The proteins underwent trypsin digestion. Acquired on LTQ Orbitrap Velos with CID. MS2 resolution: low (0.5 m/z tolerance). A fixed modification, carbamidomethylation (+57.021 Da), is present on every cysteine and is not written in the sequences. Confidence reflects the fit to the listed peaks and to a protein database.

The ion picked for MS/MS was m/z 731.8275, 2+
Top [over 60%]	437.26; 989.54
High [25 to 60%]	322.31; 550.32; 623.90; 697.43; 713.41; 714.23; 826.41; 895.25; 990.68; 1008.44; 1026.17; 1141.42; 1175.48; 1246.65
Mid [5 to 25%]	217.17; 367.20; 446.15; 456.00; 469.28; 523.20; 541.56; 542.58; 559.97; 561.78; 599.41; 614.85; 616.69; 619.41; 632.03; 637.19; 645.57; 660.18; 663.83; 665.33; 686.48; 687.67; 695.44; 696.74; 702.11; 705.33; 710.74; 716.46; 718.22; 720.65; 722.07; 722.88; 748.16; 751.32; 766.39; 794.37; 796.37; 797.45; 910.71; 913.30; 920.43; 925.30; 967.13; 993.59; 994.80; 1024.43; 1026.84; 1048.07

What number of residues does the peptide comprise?
12 amino acid residues.

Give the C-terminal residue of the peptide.
R, arginine.

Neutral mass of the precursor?
Neutral mass: 1461.640 Da; formula: (m/z − 1.00728) × 2.

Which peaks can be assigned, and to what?
322.31 [y2] | 437.26 [y3] | 550.32 [y4] | 697.43 [y5] | 826.41 [y6] | 989.54 [y7] | 559.97 [y8(2+)] | 1175.48 [y9] | 1246.65 [y10] | 623.90 [y10(2+)] | 217.17 [b2] | 637.19 [b6] | 766.39 [b7] | 913.30 [b8] | 1141.42 [b10] | 614.85 [y10-H2O(2+)] | 456.00 [b5-H2O] | 619.41 [b6-H2O] | 748.16 [b7-H2O] | 895.25 [b8-H2O] | 1008.44 [b9-H2O] | 446.15 [a5] | 722.88 [parent-H2O(2+)] | 990.68 [y7+i]

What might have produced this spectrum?
SEAGEYEFIDFR
How sure: 99%

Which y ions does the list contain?
y2, y3, y4, y5, y6, y7, y8, y9 and y10.

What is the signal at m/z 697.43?
m/z 697.43 corresponds to y5, i.e. the last 5 residues (FIDFR), charge 1+.

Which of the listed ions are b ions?
b2, b6, b7, b8 and b10.